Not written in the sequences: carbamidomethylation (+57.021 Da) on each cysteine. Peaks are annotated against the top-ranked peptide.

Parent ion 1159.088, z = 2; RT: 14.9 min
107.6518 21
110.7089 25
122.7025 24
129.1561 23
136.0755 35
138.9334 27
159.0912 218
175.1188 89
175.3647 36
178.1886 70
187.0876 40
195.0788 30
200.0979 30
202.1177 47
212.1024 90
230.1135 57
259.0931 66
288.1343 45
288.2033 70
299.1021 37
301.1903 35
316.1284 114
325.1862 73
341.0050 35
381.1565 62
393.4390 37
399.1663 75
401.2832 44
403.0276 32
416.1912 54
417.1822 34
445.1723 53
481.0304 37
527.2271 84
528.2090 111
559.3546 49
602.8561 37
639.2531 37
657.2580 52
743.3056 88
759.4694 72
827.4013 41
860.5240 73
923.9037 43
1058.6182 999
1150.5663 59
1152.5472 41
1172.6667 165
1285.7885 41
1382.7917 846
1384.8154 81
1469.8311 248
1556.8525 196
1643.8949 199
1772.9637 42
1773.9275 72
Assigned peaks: 159.0912 immonium W, 175.1188 y1, 202.1177 a2, 212.1024 b2-H2O, 230.1135 b2, 259.0931 internal EE, 288.1343 internal TW, 288.2033 y2, 316.1284 internal WE, 325.1862 internal PLN, 399.1663 b3-NH3, 401.2832 y3, 416.1912 b3, 445.1723 internal WEE, 527.2271 b4-H2O, 528.2090 b4-NH3, 559.3546 y5, 657.2580 b5-NH3, 743.3056 b6-H2O, 759.4694 y7, 860.5240 y8, 1058.6182 y10, 1150.5663 p-NH3²⁺, 1172.6667 y11, 1382.7917 y13, 1469.8311 y14, 1556.8525 y15, 1643.8949 y16, 1772.9637 y17
Call: QTWEESSSPLNPTTSLSAIIR
Match confidence: secure, 99%
PTMs: none | Chemical formula: C100H161N27O36 | Monoisotopic mass: 2316.1598 Da | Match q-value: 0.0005 | Precursor neutral mass: 2316.161 Da

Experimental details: The sample: material: cells. The proteins underwent trypsin digestion. The peptides were measured on Orbitrap Fusion Lumos.